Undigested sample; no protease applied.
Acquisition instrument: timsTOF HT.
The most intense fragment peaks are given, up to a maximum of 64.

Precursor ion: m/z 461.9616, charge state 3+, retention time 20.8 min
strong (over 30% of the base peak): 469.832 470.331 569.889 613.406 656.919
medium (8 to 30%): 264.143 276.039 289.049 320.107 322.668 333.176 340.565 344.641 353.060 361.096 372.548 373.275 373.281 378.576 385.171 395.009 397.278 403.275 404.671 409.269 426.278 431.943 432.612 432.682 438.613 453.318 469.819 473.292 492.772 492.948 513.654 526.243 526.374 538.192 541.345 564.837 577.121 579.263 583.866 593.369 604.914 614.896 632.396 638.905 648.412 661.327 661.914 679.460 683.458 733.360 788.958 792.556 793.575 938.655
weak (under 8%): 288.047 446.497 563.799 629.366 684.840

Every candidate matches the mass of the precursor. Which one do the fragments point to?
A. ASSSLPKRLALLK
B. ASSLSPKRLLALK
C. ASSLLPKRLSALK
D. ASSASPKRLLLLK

A, which is ASSSLPKRLALLK.

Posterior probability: 99%
Ions assigned:
m/z 373.28: y3
m/z 938.66: y8
m/z 469.83: y8^2+
m/z 526.37: y9^2+
m/z 569.89: y10^2+
m/z 613.41: y11^2+
m/z 656.92: y12^2+
m/z 648.41: y12-NH3^2+
m/z 679.46: int PKRLAL
m/z 470.33: y8^2+ isotope